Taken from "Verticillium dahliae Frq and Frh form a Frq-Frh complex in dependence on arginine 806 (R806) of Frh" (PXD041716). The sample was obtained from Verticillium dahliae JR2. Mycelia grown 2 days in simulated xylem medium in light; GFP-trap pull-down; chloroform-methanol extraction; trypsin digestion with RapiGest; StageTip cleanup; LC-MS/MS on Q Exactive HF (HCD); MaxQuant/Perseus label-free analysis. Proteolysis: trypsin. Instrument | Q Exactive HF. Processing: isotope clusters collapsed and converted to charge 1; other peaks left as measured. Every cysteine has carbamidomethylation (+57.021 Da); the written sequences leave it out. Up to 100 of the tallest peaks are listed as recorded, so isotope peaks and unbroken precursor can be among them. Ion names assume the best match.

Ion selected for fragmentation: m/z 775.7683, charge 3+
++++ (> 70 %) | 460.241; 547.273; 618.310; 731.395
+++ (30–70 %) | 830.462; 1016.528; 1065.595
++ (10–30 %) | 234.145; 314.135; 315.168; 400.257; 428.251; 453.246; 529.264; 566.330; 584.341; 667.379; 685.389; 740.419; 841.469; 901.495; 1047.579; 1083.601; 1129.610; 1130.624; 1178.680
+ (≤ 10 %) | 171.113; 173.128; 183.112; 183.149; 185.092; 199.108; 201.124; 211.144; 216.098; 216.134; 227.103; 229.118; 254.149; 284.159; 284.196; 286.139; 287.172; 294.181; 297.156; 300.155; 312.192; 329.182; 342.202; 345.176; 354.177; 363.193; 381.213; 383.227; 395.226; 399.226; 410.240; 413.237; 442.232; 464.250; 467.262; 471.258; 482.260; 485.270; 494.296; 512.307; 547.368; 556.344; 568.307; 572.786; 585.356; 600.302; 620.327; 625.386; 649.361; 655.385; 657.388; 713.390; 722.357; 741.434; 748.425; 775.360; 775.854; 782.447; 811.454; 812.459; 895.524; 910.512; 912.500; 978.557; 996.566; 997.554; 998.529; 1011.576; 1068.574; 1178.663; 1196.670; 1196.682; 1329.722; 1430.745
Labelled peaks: y2 +SK at 234.145; y4 +PE at 460.241; y5 +S at 547.273; y6 +A at 618.310; y7 +L at 731.395; y8 +V at 830.462; y9 +A at 901.495; y10 +D at 1016.528; y11 +L at 1129.610; y13 +SI at 1329.722; b2 +LS at 201.124; b4 +AG at 329.182; b5 +V at 428.251; b6 +G at 485.270; b7 +V at 584.341; b8 +T at 685.389; b9 +P at 782.447; b10 +L at 895.524; b11 +T at 996.566; b12 +S at 1083.601; b13 +I at 1196.682; y2-18 at 216.134; y3-18 at 345.176; y4-18 at 442.232; y5-18 at 529.264; y6-18 at 600.302; y7-18 at 713.390; y8-18 at 812.459; y18-17^2 at 912.500; b2-18 at 183.112; b3-18 at 254.149; b5-18 at 410.240; b6-18 at 467.262; b7-18 at 566.330; b8-18 at 667.379; b11-18 at 978.557; b12-18 at 1065.595; b13-18 at 1178.680; a2 at 173.128; a5 at 400.257; a7 at 556.344; int. AV at 171.113; int. PL-28 at 183.149; int. SP at 185.092; int. TP at 199.108; int. PL at 211.144; int. SAG at 216.098; int. PE at 227.103; int. LD at 229.118; int. AVL at 284.196; int. DAV at 286.139; int. TPL-18 at 294.181; int. LDA at 300.155; int. TPL at 312.192; int. SPE at 314.135; int. SAGV at 315.168; int. ILD at 342.202; int. PLTS at 399.226; int. TPLT at 413.237; int. PLTSI at 512.307
Best hit: LSAGVGVTPLTSILDAVLASPESK [99%]
Cleavages seen: 19 of 23
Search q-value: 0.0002
Termini: one end was not made by the enzyme
Order not shown by the fragments: L1-S2, A3-G4, P21-E22, S23-K24